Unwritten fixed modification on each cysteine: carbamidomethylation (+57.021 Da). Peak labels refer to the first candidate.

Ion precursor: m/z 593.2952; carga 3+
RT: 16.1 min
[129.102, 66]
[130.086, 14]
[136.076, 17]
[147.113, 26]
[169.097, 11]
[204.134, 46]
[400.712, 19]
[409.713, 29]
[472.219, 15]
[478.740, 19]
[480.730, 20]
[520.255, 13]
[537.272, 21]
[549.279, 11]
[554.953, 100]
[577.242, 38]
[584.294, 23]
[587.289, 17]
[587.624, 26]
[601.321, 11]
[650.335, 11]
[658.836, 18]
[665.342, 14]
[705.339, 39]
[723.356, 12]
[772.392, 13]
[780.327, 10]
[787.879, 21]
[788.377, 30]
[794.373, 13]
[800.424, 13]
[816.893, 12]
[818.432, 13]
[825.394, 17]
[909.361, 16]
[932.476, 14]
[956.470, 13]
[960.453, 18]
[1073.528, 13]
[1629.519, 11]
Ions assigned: y1 +K (147.113); y2 +G (204.134); y5 +DEE (577.242); y6 +K (705.339); y7 +L (818.432); y7(2+) (409.713); y8 +N (932.476); y14(3+) (554.953); b8 (960.453); b8(2+) (480.730); b9 +L (1073.528); b9(2+) (537.272); b10(2+) +K (601.321); b11(2+) +D (658.836); b12(2+) +E (723.356); b13(2+) +E (787.879); y1-18 (129.102); y1-17 (130.086); y7-18 (800.424); y7-18(2+) (400.712); b6-18 (665.342); b8-17(2+) (472.219); p-18(3+) (587.289); p-17(3+) (587.624); imm. Y (136.076); b13(2+) 13C (788.377)
Sequence: DKRPEGYNLKDEEGK
Estimated probability: 0.98
Alternatives: none
Elemental formula: C75H120N22O28 | Explained intensity: 78% | Backbone bonds with an ion: 9 of 14

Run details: The sample: run type: standard. Dissociation method: HCD. The peptides are synthetic standards.